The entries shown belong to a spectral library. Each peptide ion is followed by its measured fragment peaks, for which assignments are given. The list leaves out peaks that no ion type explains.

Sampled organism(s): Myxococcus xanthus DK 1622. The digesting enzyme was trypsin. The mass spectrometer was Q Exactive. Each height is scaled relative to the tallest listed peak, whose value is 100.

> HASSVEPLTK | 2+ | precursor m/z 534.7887
m/z = 74.061 | h = 8 | ion = imm(T);
m/z = 84.045 | h = 8 | ion = imm(E-H2O);
m/z = 84.082 | h = 45 | ion = imm(K-NH3);
m/z = 86.097 | h = 54 | ion = imm(L/I);
m/z = 102.055 | h = 4 | ion = imm(E);
m/z = 110.072 | h = 100 | ion = imm(H);
m/z = 129.103 | h = 61 | ion = y1-H2O;
m/z = 130.086 | h = 18 | ion = y1-NH3;
m/z = 131.081 | h = 19 | ion = AS-CO internal;
m/z = 147.113 | h = 24 | ion = y1;
m/z = 159.076 | h = 19 | ion = AS internal;
m/z = 181.108 | h = 34 | ion = a2;
m/z = 209.104 | h = 73 | ion = b2;
m/z = 230.149 | h = 5 | ion = y2-H2O;
m/z = 248.161 | h = 34 | ion = y2;
m/z = 296.136 | h = 6 | ion = b3;
m/z = 312.193 | h = 5 | ion = PLT internal;
m/z = 458.298 | h = 44 | ion = y4;
m/z = 611.278 | h = 27 | ion = b6;
m/z = 860.469 | h = 21 | ion = y8;
m/z = 931.508 | h = 15 | ion = y9
Confidence: secure, 99%

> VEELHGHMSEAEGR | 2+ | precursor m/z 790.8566
m/z = 110.071 | h = 40 | ion = imm(H);
m/z = 175.119 | h = 13 | ion = y1;
m/z = 201.125 | h = 8 | ion = a2;
m/z = 229.118 | h = 30 | ion = b2;
m/z = 232.140 | h = 27 | ion = y2;
m/z = 358.160 | h = 27 | ion = b3;
m/z = 432.222 | h = 12 | ion = y4;
m/z = 555.739 | h = 30 | ion = y10++;
m/z = 580.306 | h = 10 | ion = a5;
m/z = 608.300 | h = 9 | ion = b5;
m/z = 676.804 | h = 9 | ion = y12++;
m/z = 779.333 | h = 32 | ion = y7;
m/z = 916.391 | h = 29 | ion = y8;
m/z = 973.420 | h = 100 | ion = y9;
m/z = 1110.472 | h = 38 | ion = y10
Confidence: secure, 99%

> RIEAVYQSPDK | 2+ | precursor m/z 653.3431
m/z = 101.072 | h = 10 | ion = imm(Q);
m/z = 112.088 | h = 4 | ion = imm(R-NH3);
m/z = 129.102 | h = 37 | ion = y1-H2O;
m/z = 130.086 | h = 32 | ion = y1-NH3;
m/z = 136.076 | h = 20 | ion = imm(Y);
m/z = 147.113 | h = 65 | ion = y1;
m/z = 157.097 | h = 3 | ion = SP-CO internal;
m/z = 185.092 | h = 14 | ion = SP internal;
m/z = 213.087 | h = 23 | ion = PD internal;
m/z = 244.130 | h = 4 | ion = y2-H2O;
m/z = 262.139 | h = 17 | ion = y2;
m/z = 292.130 | h = 4 | ion = YQ internal;
m/z = 300.120 | h = 8 | ion = SPD internal;
m/z = 341.182 | h = 17 | ion = y3-H2O;
m/z = 359.193 | h = 100 | ion = y3;
m/z = 366.706 | h = 4 | ion = b6++;
m/z = 399.235 | h = 5 | ion = b3;
m/z = 428.215 | h = 9 | ion = y4-H2O;
m/z = 446.224 | h = 37 | ion = y4;
m/z = 470.274 | h = 8 | ion = b4;
m/z = 556.274 | h = 3 | ion = y5-H2O;
m/z = 569.342 | h = 31 | ion = b5;
m/z = 644.335 | h = 14 | ion = prec-H2O++;
m/z = 644.832 | h = 20 | ion = prec-NH3++;
m/z = 732.405 | h = 28 | ion = b6;
m/z = 737.343 | h = 5 | ion = y6;
m/z = 832.469 | h = 16 | ion = a7;
m/z = 860.469 | h = 55 | ion = b7;
m/z = 919.499 | h = 41 | ion = a8;
m/z = 929.480 | h = 12 | ion = b8-H2O;
m/z = 930.463 | h = 4 | ion = b8-NH3;
m/z = 947.495 | h = 56 | ion = b8;
m/z = 1149.578 | h = 4 | ion = y10;
m/z = 1159.576 | h = 28 | ion = b10
Confidence: secure, 99%

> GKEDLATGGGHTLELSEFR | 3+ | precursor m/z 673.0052
m/z = 158.093 | h = 6 | ion = y1-NH3;
m/z = 169.097 | h = 34 | ion = b2-NH3;
m/z = 175.119 | h = 47 | ion = y1;
m/z = 186.124 | h = 100 | ion = b2;
m/z = 187.145 | h = 14 | ion = TL-CO internal;
m/z = 201.123 | h = 21 | ion = LS internal;
m/z = 215.139 | h = 13 | ion = TL internal;
m/z = 229.118 | h = 28 | ion = DL internal;
m/z = 243.135 | h = 15 | ion = LE internal;
m/z = 245.077 | h = 22 | ion = ED internal;
m/z = 297.156 | h = 32 | ion = b3-H2O;
m/z = 300.156 | h = 11 | ion = DLA internal;
m/z = 315.166 | h = 40 | ion = b3;
m/z = 322.187 | h = 67 | ion = y2;
m/z = 340.152 | h = 11 | ion = EDL-H2O internal;
m/z = 358.161 | h = 20 | ion = EDL internal;
m/z = 412.183 | h = 6 | ion = b4-H2O;
m/z = 430.196 | h = 32 | ion = b4;
m/z = 512.245 | h = 24 | ion = b11++;
m/z = 538.260 | h = 33 | ion = y4;
m/z = 543.275 | h = 19 | ion = b5;
m/z = 557.290 | h = 14 | ion = y9-H2O++;
m/z = 562.773 | h = 15 | ion = b12++;
m/z = 566.295 | h = 21 | ion = y9++;
m/z = 614.314 | h = 21 | ion = b6;
m/z = 642.820 | h = 10 | ion = y12-H2O++;
m/z = 643.323 | h = 11 | ion = y12-H2O++ iso1;
m/z = 651.343 | h = 46 | ion = y5;
m/z = 651.830 | h = 23 | ion = y12++;
m/z = 652.335 | h = 31 | ion = y12++ iso1;
m/z = 667.001 | h = 17 | ion = prec-H2O+++;
m/z = 693.342 | h = 20 | ion = y13-H2O++;
m/z = 693.844 | h = 21 | ion = y13-NH3++;
m/z = 702.346 | h = 48 | ion = y13++;
m/z = 728.863 | h = 28 | ion = y14-H2O++;
m/z = 737.867 | h = 58 | ion = y14++;
m/z = 762.375 | h = 6 | ion = y6-H2O;
m/z = 780.388 | h = 76 | ion = y6;
m/z = 785.406 | h = 14 | ion = y15-H2O++;
m/z = 794.410 | h = 33 | ion = y15++;
m/z = 842.923 | h = 16 | ion = y16-H2O++;
m/z = 843.424 | h = 19 | ion = y16-H2O++ iso1;
m/z = 851.925 | h = 22 | ion = y16++;
m/z = 852.426 | h = 35 | ion = y16++ iso1;
m/z = 893.471 | h = 71 | ion = y7;
m/z = 907.436 | h = 26 | ion = y17-H2O++;
m/z = 916.442 | h = 38 | ion = y17++;
m/z = 994.520 | h = 76 | ion = y8;
m/z = 1245.628 | h = 11 | ion = y11;
m/z = 1302.639 | h = 25 | ion = y12;
m/z = 1403.701 | h = 22 | ion = y13
Confidence: secure, 99%